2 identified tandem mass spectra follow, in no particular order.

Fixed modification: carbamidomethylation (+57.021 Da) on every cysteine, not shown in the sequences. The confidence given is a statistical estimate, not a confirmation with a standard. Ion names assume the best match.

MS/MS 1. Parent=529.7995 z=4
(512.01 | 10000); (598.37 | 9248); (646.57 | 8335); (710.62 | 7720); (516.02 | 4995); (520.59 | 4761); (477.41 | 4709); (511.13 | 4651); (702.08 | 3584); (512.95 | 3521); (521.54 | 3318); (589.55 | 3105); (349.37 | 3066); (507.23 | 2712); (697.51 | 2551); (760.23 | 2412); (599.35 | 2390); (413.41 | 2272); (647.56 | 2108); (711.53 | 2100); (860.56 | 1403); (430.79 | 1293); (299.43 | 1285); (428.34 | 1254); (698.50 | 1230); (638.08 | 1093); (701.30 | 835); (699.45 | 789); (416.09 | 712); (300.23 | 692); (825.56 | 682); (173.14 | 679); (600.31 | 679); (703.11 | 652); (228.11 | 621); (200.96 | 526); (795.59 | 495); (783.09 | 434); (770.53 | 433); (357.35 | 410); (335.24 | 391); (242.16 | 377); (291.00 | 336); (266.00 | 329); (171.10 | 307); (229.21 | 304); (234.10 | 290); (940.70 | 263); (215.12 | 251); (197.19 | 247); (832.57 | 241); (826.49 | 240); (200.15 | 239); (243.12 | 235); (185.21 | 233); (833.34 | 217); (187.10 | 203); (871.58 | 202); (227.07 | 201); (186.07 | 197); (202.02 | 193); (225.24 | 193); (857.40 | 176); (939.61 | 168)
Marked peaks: 516.02 -> y9^2+, 589.55 -> y10^2+, 646.57 -> y11^2+, 710.62 -> y12^2+, 760.23 -> y13^2+, 795.59 -> y14^2+, 428.34 -> b4, 598.37 -> b6, 697.51 -> b7, 349.37 -> b7^2+, 825.56 -> b8, 413.41 -> b8^2+, 939.61 -> b9, 200.15 -> a2, 599.35 -> b6 13C, 698.50 -> b7 13C, 826.49 -> b8 13C
Interpretation: KVAEVAVQNFITNDKVNVK
Reliability: very strong

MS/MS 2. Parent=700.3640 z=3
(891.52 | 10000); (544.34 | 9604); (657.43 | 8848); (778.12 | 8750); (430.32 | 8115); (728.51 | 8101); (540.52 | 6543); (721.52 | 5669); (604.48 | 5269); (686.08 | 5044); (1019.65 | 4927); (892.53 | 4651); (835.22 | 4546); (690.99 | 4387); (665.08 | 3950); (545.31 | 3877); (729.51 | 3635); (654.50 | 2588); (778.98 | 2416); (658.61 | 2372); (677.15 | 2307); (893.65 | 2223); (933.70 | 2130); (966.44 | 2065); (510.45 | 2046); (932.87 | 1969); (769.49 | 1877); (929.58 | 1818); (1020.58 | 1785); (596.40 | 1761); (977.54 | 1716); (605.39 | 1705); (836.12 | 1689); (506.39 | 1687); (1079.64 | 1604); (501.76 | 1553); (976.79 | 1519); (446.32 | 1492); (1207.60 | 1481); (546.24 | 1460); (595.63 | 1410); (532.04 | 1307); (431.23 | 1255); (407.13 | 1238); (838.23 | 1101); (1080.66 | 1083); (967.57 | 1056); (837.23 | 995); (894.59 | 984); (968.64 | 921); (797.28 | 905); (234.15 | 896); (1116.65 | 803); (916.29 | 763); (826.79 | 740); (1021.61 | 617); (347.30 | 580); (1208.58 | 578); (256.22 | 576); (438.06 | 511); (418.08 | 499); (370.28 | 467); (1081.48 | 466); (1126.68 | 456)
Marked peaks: 234.15 -> y2, 430.32 -> y4, 544.34 -> y5, 657.43 -> y6, 728.51 -> y7, 891.52 -> y8, 446.32 -> y8^2+, 1019.65 -> y9, 510.45 -> y9^2+, 797.28 -> y14^2+, 407.13 -> b4, 506.39 -> b5, 966.44 -> b9, 1079.64 -> b10, 540.52 -> b10^2+, 1207.60 -> b11, 604.48 -> b11^2+, 686.08 -> b12^2+, 721.52 -> b13^2+, 778.12 -> b14^2+, 835.22 -> b15^2+, 932.87 -> b17^2+, 976.79 -> b18^2+, 431.23 -> y4 13C, 545.31 -> y5 13C, 658.61 -> y6 13C, 729.51 -> y7 13C, 892.53 -> y8 13C, 967.57 -> b9 13C, 1020.58 -> y9 13C, 1080.66 -> b10 13C, 1208.58 -> b11 13C
Interpretation: HLGVVGECNIQYALNPVSK as its M+1 isotope
Reliability: strong

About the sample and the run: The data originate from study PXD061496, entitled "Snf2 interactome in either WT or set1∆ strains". Sample source (organism): Saccharomyces cerevisiae. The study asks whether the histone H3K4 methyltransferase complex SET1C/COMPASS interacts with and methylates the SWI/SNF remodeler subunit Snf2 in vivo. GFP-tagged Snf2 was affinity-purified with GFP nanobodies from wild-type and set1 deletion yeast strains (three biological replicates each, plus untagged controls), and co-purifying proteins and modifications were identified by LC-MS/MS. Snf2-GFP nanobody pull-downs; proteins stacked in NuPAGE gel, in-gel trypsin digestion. Proteins were cut into peptides with trypsin. Note that the instrument was Orbitrap Fusion. Fragment masses are of low resolution, good to about 0.5 m/z.